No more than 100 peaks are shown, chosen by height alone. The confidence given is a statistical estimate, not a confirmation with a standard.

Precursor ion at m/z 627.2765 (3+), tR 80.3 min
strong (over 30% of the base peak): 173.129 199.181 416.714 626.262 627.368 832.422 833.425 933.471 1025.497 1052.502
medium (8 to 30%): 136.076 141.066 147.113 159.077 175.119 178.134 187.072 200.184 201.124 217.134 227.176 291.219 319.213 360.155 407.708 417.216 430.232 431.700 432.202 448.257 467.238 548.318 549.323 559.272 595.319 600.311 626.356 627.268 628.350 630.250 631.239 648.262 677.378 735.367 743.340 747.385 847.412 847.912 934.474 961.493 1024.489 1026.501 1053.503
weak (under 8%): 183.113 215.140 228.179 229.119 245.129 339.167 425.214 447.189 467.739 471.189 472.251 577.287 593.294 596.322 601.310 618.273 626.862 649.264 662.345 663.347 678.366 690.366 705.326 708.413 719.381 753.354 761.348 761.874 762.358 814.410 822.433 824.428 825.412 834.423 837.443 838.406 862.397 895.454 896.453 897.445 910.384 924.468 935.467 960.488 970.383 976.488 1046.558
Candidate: RSDLQFYDM[Oxidation]DYPGEK
P(correct): 0.90
Other possibilities: none
Calculated mass: 1878.8094 Da
Precursor mass error: -0.9 ppm
Explained intensity: 8%
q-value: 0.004
Protein match: Eukaryotic translation initiation factor 3 subunit B (PRT1, P06103)
Residues: 573-587
Protein's organism: Saccharomyces cerevisiae
Observed mass: 1878.808 Da
Order not fixed by the main ion series: R1-L4, D8-D10, P12-E14
Marked peaks: 147.113 (y1) | 430.232 (y4) | 593.294 (y5) | 970.383 (y8) | 472.251 (b4) | 600.311 (b5) | 747.385 (b6) | 719.381 (a6) | 136.076 (Imm-Y) | 601.310 (b5 isotope)

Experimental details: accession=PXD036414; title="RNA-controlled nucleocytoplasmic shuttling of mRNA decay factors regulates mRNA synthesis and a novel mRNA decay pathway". The sample material stems from Saccharomyces cerevisiae. Sample details: treatment: anti-FLAG pull-down (bait Xrn1-FLAG); extract: SDS-PAGE in-gel tryptic digest. Enzyme used for proteolysis: trypsin. The fragmentation method was HCD, and the measurements were made on Q Exactive.